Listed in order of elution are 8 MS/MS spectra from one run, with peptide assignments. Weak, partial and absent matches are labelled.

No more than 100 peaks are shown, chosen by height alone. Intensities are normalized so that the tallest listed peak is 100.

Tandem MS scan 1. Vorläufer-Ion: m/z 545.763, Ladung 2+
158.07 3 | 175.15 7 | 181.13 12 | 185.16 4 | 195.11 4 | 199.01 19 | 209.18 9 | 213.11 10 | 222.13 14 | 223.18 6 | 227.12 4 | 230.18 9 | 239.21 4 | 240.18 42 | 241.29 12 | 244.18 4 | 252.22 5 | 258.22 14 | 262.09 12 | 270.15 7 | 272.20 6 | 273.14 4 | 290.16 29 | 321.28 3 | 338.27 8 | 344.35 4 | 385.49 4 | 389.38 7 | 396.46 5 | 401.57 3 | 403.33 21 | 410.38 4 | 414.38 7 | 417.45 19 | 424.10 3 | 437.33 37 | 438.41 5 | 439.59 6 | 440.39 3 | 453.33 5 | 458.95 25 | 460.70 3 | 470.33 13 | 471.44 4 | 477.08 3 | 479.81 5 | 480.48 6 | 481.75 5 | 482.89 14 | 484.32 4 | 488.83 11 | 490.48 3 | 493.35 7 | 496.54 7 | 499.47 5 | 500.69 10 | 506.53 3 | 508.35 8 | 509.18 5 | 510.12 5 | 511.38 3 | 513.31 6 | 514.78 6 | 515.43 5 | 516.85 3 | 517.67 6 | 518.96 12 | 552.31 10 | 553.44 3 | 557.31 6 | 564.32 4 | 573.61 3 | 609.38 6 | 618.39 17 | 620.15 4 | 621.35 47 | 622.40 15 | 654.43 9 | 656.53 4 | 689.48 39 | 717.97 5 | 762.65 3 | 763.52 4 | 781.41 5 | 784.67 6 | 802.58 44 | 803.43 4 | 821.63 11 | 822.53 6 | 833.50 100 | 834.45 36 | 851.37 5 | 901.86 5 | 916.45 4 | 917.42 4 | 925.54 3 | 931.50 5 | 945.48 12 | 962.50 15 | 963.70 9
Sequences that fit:
* KEPDDIW(diox)R, probability 85%
* something else, probability 15%
Chemical formula: C47H71N13O17 | Calculated mass: 1089.5091 Da | Backbone bonds with an ion: 4 of 7
Fragment assignments: 175.15 [y_1], 621.35 [y_4], 833.50 [y_6], 417.45 [y_6++], 962.50 [y_7], 258.22 [b_2], 470.33 [b_4], 916.45 [b_7], 458.95 [b_7++], 945.48 [y_7-NH3], 240.18 [b_2-H2O], 338.27 [b_3-NH3], 453.33 [b_4-NH3], 230.18 [a_2], 471.44 [b_4 isotope], 622.40 [y_4 isotope], 834.45 [y_6 isotope], 963.70 [y_7 isotope]

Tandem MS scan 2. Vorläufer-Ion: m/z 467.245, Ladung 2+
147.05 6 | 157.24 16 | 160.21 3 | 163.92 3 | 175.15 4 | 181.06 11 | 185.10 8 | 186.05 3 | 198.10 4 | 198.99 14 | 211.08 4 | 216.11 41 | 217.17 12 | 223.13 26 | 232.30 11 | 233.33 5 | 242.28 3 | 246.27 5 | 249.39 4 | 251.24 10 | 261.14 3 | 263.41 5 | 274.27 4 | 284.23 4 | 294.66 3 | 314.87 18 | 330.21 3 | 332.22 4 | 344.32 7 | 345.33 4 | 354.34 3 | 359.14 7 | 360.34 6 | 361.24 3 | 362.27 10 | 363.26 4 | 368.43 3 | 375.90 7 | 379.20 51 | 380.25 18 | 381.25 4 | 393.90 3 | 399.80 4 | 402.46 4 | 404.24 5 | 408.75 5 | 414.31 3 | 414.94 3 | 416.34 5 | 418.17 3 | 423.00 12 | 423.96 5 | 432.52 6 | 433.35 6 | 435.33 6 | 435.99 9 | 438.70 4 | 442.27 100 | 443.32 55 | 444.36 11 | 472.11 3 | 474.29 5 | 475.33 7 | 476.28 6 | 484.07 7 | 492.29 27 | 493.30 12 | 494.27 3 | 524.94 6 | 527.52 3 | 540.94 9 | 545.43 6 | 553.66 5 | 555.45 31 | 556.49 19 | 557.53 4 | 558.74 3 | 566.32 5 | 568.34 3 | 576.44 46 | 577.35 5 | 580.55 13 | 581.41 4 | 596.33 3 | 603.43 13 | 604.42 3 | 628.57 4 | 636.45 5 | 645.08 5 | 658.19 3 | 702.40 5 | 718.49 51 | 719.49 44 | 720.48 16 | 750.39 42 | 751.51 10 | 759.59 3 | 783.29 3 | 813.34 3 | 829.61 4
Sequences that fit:
* SQM(diox)LPLGR, probability 90%
Chemical formula: C38H68N12O13S | Calculated mass: 932.4750 Da | Backbone bonds with an ion: 6 of 7
Fragment assignments: 175.15 [y_1], 232.30 [y_2], 345.33 [y_3], 442.27 [y_4], 555.45 [y_5], 718.49 [y_6], 216.11 [b_2], 379.20 [b_3], 492.29 [b_4], 702.40 [b_6], 157.24 [y_1-H2O], 198.10 [b_2-H2O], 198.99 [b_2-NH3], 362.27 [b_3-NH3], 474.29 [b_4-H2O], 380.25 [b_3 isotope], 493.30 [b_4 isotope]

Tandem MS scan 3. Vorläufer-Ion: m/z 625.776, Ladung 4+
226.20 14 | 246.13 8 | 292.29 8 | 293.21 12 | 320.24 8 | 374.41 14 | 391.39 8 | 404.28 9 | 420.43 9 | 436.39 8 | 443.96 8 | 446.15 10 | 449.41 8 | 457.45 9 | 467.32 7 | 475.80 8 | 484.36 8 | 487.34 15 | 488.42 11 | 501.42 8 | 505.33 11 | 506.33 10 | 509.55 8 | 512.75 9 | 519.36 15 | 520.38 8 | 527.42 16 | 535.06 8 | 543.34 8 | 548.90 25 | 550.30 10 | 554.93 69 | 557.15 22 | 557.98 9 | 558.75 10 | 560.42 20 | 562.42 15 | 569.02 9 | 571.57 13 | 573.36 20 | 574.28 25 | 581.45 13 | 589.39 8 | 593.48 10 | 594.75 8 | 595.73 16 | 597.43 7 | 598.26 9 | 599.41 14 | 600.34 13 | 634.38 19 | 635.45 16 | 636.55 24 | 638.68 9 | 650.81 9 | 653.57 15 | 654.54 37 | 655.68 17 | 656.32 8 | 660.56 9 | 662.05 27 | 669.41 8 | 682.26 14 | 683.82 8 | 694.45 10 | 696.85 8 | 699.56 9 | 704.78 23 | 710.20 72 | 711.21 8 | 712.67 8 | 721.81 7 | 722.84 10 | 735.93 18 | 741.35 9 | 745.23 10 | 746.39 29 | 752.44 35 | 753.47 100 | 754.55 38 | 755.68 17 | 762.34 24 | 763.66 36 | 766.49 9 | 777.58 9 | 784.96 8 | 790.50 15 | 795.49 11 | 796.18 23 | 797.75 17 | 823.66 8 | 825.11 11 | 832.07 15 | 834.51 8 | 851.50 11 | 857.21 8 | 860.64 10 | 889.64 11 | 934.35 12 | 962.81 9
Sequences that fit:
* NEKFDFGHW(diox)GHC(cam)REYTSAAR, probability 85%
* something else, probability 15%
Chemical formula: C108H150N34O34S | Calculated mass: 2499.0774 Da | Backbone bonds with an ion: 10 of 19
Fragment assignments: 246.13 [y_2], 404.28 [y_4], 505.33 [y_5], 654.54 [y_11++], 763.66 [y_12++], 832.07 [y_13++], 554.93 [y_13+++], 860.64 [y_14++], 519.36 [b_4], 634.38 [b_5], 391.39 [b_6++], 597.43 [b_9++], 694.45 [b_11++], 752.44 [b_18+++], 753.47 [y_18+++ or a_6]

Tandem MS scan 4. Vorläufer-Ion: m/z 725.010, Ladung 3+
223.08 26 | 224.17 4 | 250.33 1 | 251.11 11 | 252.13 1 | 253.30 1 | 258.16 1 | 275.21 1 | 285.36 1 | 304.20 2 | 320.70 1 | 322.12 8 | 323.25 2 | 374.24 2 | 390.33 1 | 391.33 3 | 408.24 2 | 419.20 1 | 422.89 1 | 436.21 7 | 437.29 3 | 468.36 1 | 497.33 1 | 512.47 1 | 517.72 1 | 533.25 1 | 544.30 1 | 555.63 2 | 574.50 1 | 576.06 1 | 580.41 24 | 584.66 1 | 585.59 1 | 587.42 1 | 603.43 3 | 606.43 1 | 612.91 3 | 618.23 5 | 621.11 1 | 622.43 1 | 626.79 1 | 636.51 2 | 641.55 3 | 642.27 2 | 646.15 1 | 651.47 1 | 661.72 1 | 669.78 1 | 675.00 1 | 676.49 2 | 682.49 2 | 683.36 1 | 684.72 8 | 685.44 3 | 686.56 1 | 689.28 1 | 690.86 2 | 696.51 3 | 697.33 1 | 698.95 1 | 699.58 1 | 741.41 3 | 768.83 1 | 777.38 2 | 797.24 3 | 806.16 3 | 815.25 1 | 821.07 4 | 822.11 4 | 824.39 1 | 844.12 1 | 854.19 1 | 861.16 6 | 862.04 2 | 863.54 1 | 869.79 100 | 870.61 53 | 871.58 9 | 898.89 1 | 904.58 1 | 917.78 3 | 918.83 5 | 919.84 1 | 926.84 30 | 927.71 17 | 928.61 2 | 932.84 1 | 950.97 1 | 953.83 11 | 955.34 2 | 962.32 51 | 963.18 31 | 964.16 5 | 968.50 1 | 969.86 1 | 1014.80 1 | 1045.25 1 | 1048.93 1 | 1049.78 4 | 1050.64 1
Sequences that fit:
* SYANPC(cam)IFC(cam)SEKLGRNEK, probability 90%
Chemical formula: C92H145N27O30S2 | Calculated mass: 2172.0092 Da | Backbone bonds with an ion: 5 of 17
Fragment assignments: 603.43 [y_5], 821.07 [y_13++], 869.79 [y_14++], 580.41 [y_14+++], 926.84 [y_15++], 962.32 [y_16++], 251.11 [b_2], 322.12 [b_3], 436.21 [b_4], 223.08 [a_2], 437.29 [b_4 isotope]

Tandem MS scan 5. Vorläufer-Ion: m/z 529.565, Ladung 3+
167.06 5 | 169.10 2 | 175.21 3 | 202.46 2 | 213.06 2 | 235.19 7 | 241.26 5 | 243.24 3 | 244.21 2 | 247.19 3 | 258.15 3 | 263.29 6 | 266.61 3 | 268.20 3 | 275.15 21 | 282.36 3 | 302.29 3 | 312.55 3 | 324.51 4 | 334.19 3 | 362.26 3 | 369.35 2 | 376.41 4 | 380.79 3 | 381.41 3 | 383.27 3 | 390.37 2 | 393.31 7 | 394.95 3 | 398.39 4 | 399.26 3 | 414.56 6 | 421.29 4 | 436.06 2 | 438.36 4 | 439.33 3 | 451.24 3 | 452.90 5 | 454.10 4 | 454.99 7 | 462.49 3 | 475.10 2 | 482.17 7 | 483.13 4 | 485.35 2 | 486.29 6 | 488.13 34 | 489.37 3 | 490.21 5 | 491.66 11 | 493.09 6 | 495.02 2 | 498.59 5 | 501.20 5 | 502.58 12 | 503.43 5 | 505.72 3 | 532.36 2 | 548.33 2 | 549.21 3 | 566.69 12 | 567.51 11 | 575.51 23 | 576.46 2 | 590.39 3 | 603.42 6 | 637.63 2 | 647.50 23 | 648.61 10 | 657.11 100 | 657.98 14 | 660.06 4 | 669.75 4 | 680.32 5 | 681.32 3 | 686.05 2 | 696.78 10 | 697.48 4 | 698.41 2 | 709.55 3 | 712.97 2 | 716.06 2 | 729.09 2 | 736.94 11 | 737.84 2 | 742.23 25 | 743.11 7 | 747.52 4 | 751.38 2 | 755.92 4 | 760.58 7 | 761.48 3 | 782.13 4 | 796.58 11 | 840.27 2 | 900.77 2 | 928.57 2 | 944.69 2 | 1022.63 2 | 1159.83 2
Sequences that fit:
* NC(cam)YQNFLDYH(cam)R, probability 70%
* something else, probability 30%
Fragment assignments: 175.21 [y_1], 369.35 [y_2], 532.36 [y_3], 647.50 [y_4], 760.58 [y_5], 575.51 [y_8++], 657.11 [y_9++], 736.94 [y_10++], 275.15 [b_2], 438.36 [b_3], 680.32 [b_5], 502.58 [y_7-H2O++], 648.61 [y_4 isotope], 681.32 [b_5 isotope], 761.48 [y_5 isotope]

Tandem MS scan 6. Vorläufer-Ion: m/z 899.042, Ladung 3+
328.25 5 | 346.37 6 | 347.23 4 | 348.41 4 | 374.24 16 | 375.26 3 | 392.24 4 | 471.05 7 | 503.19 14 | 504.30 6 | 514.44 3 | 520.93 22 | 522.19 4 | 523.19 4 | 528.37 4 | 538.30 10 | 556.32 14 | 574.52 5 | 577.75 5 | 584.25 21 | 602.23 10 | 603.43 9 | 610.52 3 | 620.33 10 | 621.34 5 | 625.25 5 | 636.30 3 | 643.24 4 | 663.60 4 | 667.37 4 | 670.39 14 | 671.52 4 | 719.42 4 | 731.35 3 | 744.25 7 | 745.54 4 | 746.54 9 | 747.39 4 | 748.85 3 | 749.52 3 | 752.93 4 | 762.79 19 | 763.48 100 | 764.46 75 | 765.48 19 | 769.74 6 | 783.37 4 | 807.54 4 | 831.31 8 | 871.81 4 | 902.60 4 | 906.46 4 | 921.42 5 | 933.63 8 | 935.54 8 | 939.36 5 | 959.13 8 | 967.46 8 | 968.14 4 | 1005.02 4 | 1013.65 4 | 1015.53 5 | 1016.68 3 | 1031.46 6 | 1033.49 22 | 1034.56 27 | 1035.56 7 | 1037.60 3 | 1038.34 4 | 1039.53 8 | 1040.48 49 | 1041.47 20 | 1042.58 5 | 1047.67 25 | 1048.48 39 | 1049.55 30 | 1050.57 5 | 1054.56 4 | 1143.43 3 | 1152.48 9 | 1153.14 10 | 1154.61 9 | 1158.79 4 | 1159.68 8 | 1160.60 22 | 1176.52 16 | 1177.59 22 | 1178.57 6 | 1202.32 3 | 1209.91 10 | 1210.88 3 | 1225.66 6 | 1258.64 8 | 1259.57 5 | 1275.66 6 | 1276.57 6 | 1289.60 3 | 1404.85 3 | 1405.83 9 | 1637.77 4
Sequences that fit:
* EM(ox)DPIC(cam)GTN(deam)GKSYANPC(cam)IFC(cam)SEK, probability 95%
Chemical formula: C111H171N29O41S4 | Calculated mass: 2694.1070 Da | Backbone bonds with an ion: 9 of 22
Fragment assignments: 670.39 [y_5], 783.37 [y_6], 1040.48 [y_8], 520.93 [y_8++], 1154.61 [y_9], 1225.66 [y_10], 967.46 [y_17++], 1047.67 [y_18++], 1152.48 [y_20++], 1209.91 [y_21++], 602.23 [b_5], 1013.65 [b_18++], 374.24 [b_3-H2O], 584.25 [b_5-H2O], 744.25 [b_6-H2O], 375.26 [b_3-H2O isotope], 671.52 [y_5 isotope], 1041.47 [y_8 isotope]

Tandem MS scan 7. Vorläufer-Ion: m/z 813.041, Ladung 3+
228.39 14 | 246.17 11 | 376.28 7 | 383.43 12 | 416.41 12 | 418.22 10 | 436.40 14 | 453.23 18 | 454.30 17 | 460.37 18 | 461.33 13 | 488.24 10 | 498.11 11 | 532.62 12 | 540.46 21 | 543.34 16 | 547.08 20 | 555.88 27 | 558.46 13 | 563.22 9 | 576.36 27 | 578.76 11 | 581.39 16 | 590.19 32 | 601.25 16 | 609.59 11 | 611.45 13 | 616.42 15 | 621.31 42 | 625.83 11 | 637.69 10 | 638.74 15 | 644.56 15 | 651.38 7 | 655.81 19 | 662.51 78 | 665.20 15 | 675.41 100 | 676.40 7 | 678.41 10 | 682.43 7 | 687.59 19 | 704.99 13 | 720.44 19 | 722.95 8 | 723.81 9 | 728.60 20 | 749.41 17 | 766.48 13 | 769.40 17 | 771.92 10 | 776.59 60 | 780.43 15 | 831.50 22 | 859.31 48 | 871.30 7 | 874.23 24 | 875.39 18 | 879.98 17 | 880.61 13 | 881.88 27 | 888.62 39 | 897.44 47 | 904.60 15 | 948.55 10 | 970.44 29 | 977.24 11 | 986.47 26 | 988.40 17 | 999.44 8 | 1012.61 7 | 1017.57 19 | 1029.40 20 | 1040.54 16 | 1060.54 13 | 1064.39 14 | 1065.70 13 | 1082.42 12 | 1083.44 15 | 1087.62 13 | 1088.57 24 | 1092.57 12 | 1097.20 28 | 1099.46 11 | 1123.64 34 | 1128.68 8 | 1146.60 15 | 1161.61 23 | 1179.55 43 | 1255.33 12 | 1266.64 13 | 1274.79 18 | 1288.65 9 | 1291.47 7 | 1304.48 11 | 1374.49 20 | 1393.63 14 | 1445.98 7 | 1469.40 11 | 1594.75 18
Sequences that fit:
* RGM(ox)GAWPSWTLNC(cam)QNSDTLAR, probability 65%
* RGMGAW(ox)PSWTLNC(cam)QNSDTLAR, probability 10%
* something else, probability 25%
The site of the modification is ambiguous.
Fragment assignments, taking the likeliest candidate: 246.17 [y_2], 460.37 [y_4], 662.51 [y_6], 776.59 [y_7], 904.60 [y_8], 1064.39 [y_9], 590.19 [y_10++], 1291.47 [y_11], 881.88 [y_15++], 418.22 [b_4], 675.41 [b_6], 859.31 [b_8], 1146.60 [b_10], 687.59 [b_12++], 888.62 [b_15++], 1128.68 [b_10-H2O], 621.31 [b_11-H2O++], 831.50 [b_14++ or a_8], 676.40 [b_6 isotope]

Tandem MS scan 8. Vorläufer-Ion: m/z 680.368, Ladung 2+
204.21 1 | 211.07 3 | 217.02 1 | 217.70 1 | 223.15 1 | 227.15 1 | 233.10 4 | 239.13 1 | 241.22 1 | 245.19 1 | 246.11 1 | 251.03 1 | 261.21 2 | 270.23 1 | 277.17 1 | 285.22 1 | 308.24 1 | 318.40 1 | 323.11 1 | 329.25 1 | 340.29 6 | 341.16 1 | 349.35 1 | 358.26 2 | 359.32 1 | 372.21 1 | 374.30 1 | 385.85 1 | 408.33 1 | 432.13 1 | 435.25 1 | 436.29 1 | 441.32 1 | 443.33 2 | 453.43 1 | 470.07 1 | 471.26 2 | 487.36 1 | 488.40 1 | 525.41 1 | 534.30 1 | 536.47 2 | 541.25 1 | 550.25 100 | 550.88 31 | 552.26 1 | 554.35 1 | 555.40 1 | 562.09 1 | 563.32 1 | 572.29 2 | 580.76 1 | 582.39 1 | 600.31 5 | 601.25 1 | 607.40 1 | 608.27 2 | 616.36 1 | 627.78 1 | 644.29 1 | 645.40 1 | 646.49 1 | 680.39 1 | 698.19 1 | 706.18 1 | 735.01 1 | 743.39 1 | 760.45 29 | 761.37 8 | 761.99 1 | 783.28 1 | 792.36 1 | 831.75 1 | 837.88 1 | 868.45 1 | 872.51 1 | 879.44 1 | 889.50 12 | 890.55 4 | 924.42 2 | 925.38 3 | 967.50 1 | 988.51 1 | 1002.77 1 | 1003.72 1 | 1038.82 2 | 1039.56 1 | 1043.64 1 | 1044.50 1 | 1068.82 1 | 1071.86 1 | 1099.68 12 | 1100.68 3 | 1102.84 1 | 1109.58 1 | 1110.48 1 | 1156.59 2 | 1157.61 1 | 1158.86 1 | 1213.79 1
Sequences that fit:
* FLPLEPW(diox)QIGK, probability 85%
* something else, probability 15%
Chemical formula: C66H98N14O17 | Calculated mass: 1358.7234 Da | Backbone bonds with an ion: 3 of 10
Fragment assignments: 760.45 [y_6], 889.50 [y_7], 1099.68 [y_9], 550.25 [y_9++], 261.21 [b_2], 471.26 [b_4], 600.31 [b_5], 340.29 [b_3-H2O], 233.10 [a_2], 601.25 [b_5 isotope], 761.37 [y_6 isotope], 890.55 [y_7 isotope], 1100.68 [y_9 isotope]

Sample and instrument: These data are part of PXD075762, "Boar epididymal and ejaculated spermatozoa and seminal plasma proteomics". This sample is of Sus scrofa domesticus origin. The study characterises the proteomes of boar epididymal spermatozoa, ejaculated spermatozoa and seminal plasma to identify seminal plasma proteins bound to ejaculated sperm. Pooled samples from several boars were separated by SDS-PAGE into 20 gel bands each, and each band was analysed by nanoLC-MS/MS, in technical triplicate for the sperm samples. SDS protein extraction, SDS-PAGE (4-20%) cut into 20 bands, in-gel digestion, C18 zip-tip cleanup; nanoLC (PepMap C18 50 cm, 90 min gradient) on LTQ Orbitrap Velos, positive DDA top-20 CID. The enzyme used for digestion was trypsin. The mass spectrometer used was LTQ Orbitrap Velos, with CID as the fragmentation method. MS2 resolution: low (0.5 m/z tolerance).